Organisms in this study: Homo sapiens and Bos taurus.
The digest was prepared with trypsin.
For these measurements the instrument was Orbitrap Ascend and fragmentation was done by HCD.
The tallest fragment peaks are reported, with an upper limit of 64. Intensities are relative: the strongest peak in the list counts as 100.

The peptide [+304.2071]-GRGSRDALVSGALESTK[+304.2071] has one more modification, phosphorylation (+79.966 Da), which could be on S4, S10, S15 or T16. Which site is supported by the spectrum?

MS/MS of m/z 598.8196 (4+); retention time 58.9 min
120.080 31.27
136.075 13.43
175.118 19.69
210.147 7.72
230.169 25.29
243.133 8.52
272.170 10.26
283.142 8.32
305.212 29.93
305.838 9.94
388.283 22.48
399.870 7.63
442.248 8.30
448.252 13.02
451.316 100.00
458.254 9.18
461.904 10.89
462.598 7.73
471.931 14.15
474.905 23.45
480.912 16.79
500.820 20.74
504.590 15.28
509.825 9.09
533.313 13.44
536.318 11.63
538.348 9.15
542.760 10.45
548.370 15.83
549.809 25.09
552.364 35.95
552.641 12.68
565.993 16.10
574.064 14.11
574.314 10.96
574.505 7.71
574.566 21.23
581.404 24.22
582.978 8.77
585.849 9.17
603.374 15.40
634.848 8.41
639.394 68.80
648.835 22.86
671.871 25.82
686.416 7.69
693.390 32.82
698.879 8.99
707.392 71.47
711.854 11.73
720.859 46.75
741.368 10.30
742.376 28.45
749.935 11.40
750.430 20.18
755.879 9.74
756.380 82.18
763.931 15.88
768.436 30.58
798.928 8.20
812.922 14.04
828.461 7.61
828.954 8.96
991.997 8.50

Checked against b8+++ at 399.870, b7++ at 542.760 and b9++ at 648.835: S4 fits, no fit for S10. With the modification on S4 there is a fit to y3 at 639.394, b11++ at 720.859 and b12++ at 756.380; with it on S15 there is not. The ion evidence from y3 at 639.394, b11++ at 720.859 and b12++ at 756.380 matches a modified S4 and not a modification on T16. The modification sits at S4, so the peptide is [+304.2071]-GRGS[+79.9663]RDALVSGALESTK[+304.2071].

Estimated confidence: high, 99%
Explained peaks:
451.32	y1
756.38	b12++
707.39	b12-H3PO4++
639.39	y3
720.86	b11++
552.36	y2
768.44	y4
305.21	cleaved tag
671.87	b11-H3PO4++
648.84	b9++
750.43	y4-H2O
480.91	b11+++
763.93	b13-H3PO4++
504.59	b12+++
812.92	b13++
711.85	b11-H2O++
461.90	b10+++
542.76	b7++
458.25	b6-H3PO4++
243.13	int(LE)
399.87	b8+++
828.46	b14-H3PO4++